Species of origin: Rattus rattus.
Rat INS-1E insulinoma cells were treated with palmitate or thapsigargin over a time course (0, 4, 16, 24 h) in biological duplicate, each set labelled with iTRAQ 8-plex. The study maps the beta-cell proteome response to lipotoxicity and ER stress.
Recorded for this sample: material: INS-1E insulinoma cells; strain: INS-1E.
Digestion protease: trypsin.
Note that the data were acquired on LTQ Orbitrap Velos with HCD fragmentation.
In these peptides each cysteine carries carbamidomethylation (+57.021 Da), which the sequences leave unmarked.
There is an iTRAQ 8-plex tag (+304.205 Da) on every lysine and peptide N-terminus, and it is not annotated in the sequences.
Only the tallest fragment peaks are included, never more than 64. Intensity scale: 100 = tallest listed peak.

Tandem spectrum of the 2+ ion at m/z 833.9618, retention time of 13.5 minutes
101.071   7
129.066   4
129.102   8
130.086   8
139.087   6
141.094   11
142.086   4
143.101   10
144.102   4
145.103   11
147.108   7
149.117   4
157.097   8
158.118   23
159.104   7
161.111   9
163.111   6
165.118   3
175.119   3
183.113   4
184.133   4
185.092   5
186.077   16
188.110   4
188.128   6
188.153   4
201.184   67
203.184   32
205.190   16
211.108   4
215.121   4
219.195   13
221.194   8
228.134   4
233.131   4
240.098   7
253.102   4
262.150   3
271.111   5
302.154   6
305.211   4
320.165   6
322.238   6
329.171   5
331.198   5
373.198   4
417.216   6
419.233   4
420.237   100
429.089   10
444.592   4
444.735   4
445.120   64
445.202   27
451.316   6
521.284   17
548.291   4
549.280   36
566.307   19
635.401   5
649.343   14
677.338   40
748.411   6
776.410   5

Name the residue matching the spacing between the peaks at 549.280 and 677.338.
The interval measures 128.058 and matches glutamine (Q), residue mass 128.059.

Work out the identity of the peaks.
- y1 +K, 451.316
- y3 +PS, 635.401
- b1 +D, 420.237
- b2 +E, 549.280
- b3 +Q, 677.338
- b4 +V, 776.410
- a2, 521.284
- a3, 649.343
- a4, 748.411
- immonium Q, 101.071
- intact tag, 305.211

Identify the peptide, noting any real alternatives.
- DEQVQGAPSK (confidence 99%)

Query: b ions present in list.
b1, b2, b3 and b4.

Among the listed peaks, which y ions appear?
y1 and y3.

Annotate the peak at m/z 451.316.
The ion observed at m/z 451.316 is y1. It represents the last residue (K), charge 1+.